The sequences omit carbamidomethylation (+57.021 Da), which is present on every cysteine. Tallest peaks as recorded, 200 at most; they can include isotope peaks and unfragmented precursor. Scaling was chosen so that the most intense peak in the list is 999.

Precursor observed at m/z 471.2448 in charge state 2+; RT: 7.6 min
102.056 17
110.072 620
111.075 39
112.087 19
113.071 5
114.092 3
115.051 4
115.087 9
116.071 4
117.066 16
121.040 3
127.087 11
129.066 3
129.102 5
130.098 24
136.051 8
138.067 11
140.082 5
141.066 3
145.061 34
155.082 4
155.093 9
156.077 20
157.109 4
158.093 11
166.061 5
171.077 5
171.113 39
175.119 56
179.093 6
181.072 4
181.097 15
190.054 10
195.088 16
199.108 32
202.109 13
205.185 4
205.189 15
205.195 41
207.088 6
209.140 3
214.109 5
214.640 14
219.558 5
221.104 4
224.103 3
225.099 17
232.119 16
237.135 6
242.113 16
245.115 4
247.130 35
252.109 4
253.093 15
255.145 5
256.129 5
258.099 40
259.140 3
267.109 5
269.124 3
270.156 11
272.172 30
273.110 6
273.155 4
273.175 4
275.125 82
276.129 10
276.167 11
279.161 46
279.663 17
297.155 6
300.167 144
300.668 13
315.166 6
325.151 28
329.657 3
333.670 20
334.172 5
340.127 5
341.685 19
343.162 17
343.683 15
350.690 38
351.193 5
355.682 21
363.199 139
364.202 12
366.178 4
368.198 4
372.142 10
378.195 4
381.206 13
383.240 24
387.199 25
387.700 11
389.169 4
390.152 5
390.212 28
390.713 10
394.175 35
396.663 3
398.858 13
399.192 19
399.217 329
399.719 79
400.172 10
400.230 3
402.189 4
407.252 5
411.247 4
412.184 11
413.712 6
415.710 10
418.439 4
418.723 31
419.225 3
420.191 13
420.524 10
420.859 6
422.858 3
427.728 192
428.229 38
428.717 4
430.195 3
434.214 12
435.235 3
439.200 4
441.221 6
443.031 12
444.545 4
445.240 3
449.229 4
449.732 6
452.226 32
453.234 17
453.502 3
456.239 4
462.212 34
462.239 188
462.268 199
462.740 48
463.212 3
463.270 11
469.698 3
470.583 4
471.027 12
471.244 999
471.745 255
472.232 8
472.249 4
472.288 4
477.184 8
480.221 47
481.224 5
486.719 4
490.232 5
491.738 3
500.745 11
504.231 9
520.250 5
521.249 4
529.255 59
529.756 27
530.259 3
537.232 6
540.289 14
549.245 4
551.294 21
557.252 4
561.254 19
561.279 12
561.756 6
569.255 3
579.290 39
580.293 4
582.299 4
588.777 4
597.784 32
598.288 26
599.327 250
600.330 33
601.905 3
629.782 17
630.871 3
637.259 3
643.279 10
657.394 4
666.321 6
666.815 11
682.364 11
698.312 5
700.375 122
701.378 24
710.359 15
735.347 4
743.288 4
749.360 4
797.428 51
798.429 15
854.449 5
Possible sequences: {"SGPTHVSTR": "near certain"}
Mods: none
Explained intensity: 76%
Backbone bonds with an ion: 8 of 8
Protein: Chromatin assembly factor 1 subunit A (CHAF1A, Q13111)
Organism: Homo sapiens
Precursor neutral mass: 940.475 Da
Order not fixed by the main ion series: none
Peak assignments: 175.119: y(1) | 276.167: y(2) | 363.199: y(3) | 462.268: y(4) | 599.327: y(5) | 300.167: y(5)^2 | 700.375: y(6) | 350.690: y(6)^2 | 797.428: y(7) | 399.217: y(7)^2 | 854.449: y(8) | 427.728: y(8)^2 | 145.061: b(2) | 242.113: b(3) | 343.162: b(4) | 480.221: b(5) | 579.290: b(6) | 666.321: b(7) | 157.109: y(1)-H2O | 158.093: y(1)-NH3 | 259.140: y(2)-NH3 | 445.240: y(4)-NH3 | 582.299: y(5)-NH3 | 682.364: y(6)-H2O | 341.685: y(6)-H2O^2 | 390.212: y(7)-H2O^2 | 418.723: y(8)-H2O^2 | 224.103: b(3)-H2O | 325.151: b(4)-H2O | 462.212: b(5)-H2O | 561.279: b(6)-H2O | 749.360: b(8)-H2O | 117.066: a(2) | 315.166: a(4) | 452.226: a(5) | 551.294: a(6) | 462.239: precursor-H2O^2 | 471.244: precursor^2 | 127.087: internal GP-CO | 155.082: internal GP | 171.113: internal PT-CO | 181.097: internal PT-H2O | 199.108: internal PT | 209.140: internal HV-CO | 237.135: internal HV | 256.129: internal GPT | 435.235: internal PTHV | 110.072: H immonium | 112.087: R-NH3 immonium | 111.075: H immonium M+1 | 300.668: y(5)^2 M+1 | 351.193: y(6)^2 M+1 | 364.202: y(3) M+1 | 390.713: y(7)-H2O^2 M+1 | 399.719: y(7)^2 M+1 | 419.225: y(8)-H2O^2 M+1 | 428.229: y(8)^2 M+1 | 462.740: precursor-H2O^2 M+1 | 463.270: y(4) M+1 | 471.745: precursor^2 M+1 | 472.249: precursor^2 M+2 | 481.224: b(5) M+1 | 580.293: b(6) M+1 | 600.330: y(5) M+1 | 701.378: y(6) M+1 | 798.429: y(7) M+1

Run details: Taxon: Homo sapiens. Recorded for this sample: strain: U2OS; material: cells; method: Q Exactive HF; fraction: F1. Protease used: trypsin. Fragmentation was carried out by HCD.